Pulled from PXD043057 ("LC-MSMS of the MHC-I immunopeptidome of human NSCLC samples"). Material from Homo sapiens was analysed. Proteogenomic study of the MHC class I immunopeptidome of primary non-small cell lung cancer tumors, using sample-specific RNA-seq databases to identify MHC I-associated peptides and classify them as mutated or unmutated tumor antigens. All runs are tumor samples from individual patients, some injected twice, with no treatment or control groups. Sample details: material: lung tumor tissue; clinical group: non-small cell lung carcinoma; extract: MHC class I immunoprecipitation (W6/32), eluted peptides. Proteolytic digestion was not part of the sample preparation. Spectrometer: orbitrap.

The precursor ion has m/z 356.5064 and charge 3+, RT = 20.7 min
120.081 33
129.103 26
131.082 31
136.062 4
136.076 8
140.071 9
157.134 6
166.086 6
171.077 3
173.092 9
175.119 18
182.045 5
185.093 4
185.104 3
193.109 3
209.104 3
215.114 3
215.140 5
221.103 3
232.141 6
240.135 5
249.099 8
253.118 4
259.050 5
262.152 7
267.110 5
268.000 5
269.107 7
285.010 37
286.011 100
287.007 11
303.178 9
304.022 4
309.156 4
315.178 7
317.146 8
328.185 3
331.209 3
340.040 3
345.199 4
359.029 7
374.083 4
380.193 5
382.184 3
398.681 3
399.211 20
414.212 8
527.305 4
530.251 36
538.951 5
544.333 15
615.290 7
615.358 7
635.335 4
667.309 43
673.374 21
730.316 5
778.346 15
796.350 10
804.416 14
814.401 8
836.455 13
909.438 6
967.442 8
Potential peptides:
* SALEHMHSR	very high, 99%
PTMs: none | Theoretical neutral mass: 1066.4978 Da | Precursor error: -0.4 ppm | Matched intensity: 28% | Bonds covered: 7 of 8 | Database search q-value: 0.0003 | Protein: Serine/threonine-protein kinase Nek7 (NEK7, Q8TDX7) | Protein positions: 147-155 | Measured neutral mass: 1066.497 Da | Residues whose order the peaks leave open: S1-A2
Matched peaks: a2 = 131.082, y1 = 175.119, y2 = 262.152, int(LEH) = 380.193, y3-NH3 = 382.184, y6²⁺ = 398.681, y3 = 399.211, y4 = 530.251, y5 = 667.309, y6-H2O = 778.346, y6 = 796.350, y7 = 909.438